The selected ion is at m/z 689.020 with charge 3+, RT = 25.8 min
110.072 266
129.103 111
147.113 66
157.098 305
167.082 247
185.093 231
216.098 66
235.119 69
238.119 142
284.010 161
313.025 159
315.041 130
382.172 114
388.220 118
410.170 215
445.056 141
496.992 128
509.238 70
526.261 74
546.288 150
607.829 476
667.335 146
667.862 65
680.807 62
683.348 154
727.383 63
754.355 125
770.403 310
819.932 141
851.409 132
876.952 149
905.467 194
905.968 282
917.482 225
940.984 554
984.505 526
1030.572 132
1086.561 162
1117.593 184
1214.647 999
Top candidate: PSAGNVSTHPSLSQRPGGSTK
Assignment confidence: 0.99
Alternative assignments: none
Mods: none
Calculated mass: 2064.0348 Da
Bond coverage: 12 of 20
Protein's organism: Homo sapiens
Order not fixed by the main ion series: S7-H9, S13-R15, P16-T20
Ions assigned:
110.072 266 imm. H
129.103 111 y1-H2O
147.113 66 y1
157.098 305 a2
167.082 247 b2-H2O
185.093 231 b2
216.098 66 int. SQ
235.119 69 int. HP
238.119 142 b3-H2O
284.010 161 n/a
313.025 159 n/a
315.041 130 n/a
382.172 114 n/a
388.220 118 n/a
410.170 215 b5-NH3
445.056 141 n/a
496.992 128 n/a
509.238 70 b6-NH3
526.261 74 b6
546.288 150 y6
607.829 476 y12++
667.335 146 n/a
667.862 65 n/a
680.807 62 n/a
683.348 154 precursor-NH3+++
727.383 63 n/a
754.355 125 n/a
770.403 310 y15++
819.932 141 y16++
851.409 132 b9
876.952 149 y17++
905.467 194 y18++
905.968 282 y18++ 13C
917.482 225 y9
940.984 554 y19++
984.505 526 y20++
1030.572 132 y10
1086.561 162 n/a
1117.593 184 y11
1214.647 999 y12

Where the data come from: Origin (species): Homo sapiens. The enzyme used for digestion was trypsin. Fragmentation: HCD.